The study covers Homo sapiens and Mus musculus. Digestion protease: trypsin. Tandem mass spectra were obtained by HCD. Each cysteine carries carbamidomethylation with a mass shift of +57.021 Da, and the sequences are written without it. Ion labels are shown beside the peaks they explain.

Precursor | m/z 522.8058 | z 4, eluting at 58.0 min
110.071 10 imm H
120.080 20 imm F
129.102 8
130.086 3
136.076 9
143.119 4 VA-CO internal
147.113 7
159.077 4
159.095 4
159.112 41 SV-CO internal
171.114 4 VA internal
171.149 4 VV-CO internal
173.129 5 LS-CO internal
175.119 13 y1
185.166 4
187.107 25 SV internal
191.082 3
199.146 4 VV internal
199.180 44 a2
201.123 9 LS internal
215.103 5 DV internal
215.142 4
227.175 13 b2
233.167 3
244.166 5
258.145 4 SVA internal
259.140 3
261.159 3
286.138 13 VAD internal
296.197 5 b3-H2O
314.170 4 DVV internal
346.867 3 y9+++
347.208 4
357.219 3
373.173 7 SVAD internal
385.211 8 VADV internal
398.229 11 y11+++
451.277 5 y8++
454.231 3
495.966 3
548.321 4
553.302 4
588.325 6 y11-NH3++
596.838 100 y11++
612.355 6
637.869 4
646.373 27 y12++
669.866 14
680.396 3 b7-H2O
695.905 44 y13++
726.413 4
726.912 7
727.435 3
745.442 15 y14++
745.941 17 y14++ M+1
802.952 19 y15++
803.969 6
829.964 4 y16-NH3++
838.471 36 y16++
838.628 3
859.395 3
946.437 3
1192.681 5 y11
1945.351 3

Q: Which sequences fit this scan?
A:
#1 ILSVADVVVPGHGAPFRVVR [confident, 99%]

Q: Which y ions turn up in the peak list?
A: y1, y8, y9, y11, y12, y13, y14, y15 and y16.

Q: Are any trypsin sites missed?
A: 1, located after R17.

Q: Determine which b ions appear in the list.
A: b2.

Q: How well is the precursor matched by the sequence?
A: The computed m/z is 522.8074; the error is therefore -3.0 ppm.